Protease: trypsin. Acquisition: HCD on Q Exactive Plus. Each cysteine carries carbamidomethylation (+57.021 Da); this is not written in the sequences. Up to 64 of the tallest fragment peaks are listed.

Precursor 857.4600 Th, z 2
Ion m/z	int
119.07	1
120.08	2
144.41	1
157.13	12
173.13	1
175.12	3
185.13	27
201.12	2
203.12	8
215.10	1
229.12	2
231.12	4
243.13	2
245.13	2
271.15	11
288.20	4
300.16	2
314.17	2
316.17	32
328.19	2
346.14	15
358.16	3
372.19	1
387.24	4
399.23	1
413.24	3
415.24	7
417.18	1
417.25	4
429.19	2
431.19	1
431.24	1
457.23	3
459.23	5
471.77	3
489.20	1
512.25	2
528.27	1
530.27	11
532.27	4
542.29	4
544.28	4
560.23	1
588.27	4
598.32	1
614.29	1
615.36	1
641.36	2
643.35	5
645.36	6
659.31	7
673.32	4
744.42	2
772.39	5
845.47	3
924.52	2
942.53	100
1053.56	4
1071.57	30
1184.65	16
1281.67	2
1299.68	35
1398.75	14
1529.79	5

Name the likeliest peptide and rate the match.
1) AIMVDLEPTVIDEIR	high, 99%

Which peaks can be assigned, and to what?
175.12 y1, 288.20 y2, 417.25 y3, 532.27 y4, 645.36 y5, 744.42 y6, 845.47 y7, 942.53 y8, 471.77 y8^2+, 1071.57 y9, 1184.65 y10, 1299.68 y11, 1398.75 y12, 1529.79 y13, 185.13 b2, 316.17 b3, 415.24 b4, 530.27 b5, 643.35 b6, 772.39 b7, 924.52 y8-18, 1053.56 y9-18, 1281.67 y11-18, 157.13 a2, 387.24 a4, 173.13 internal TV-28, 201.12 internal TV, 203.12 internal MV-28, 215.10 internal VD, 229.12 internal DL, 231.12 internal MV, 243.13 internal LE, 245.13 internal IM, 328.19 internal VDL, 346.14 internal MVD, 358.16 internal DLE, 457.23 internal VDLE, 459.23 internal IMVD

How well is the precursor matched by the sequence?
+2.1 ppm, based on a calculated m/z of 857.4582.